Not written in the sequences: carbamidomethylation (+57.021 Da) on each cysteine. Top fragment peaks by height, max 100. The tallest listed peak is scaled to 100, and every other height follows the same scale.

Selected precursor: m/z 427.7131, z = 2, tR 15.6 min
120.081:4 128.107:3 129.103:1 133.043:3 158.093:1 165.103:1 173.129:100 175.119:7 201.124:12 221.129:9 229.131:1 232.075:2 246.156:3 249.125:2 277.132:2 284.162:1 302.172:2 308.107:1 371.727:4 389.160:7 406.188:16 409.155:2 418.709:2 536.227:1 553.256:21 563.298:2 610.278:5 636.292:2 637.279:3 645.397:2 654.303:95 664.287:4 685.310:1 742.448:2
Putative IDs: {"SITFCAR": "almost certain"}
Chemical formula: C36H59N11O11S
Calculated mass: 853.4116 Da
Precursor error: +0.0 ppm
Cleavages seen: 5 of 6
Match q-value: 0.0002
Protein: Phosphate acetyltransferase (pta, Q9KT08)
Position in protein: 255-261
Peak labels: 120.081 imm. F, 133.043 imm. C(cam), 158.093 y1-NH3, 173.129 a2, 175.119 y1, 201.124 b2, 221.129 int TF-CO, 229.131 y2-NH3, 232.075 int CA, 246.156 y2, 249.125 int TF, 277.132 y4 2+, 284.162 b3-H2O, 302.172 b3, 308.107 int FC, 389.160 y3-NH3, 406.188 y3, 409.155 int TFC, 418.709 p-H2O 2+, 536.227 y4-NH3, 553.256 y4, 636.292 y5-H2O, 637.279 y5-NH3, 654.303 y5

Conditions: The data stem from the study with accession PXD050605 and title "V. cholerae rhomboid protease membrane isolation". Taxonomy: Vibrio cholerae O1 biovar El Tor str. N16961. Recorded for this sample: strain: N16961; material: membrane fraction; fraction: gel band 10. Digestion was done with trypsin. Tandem mass spectra were obtained on Orbitrap Fusion Lumos.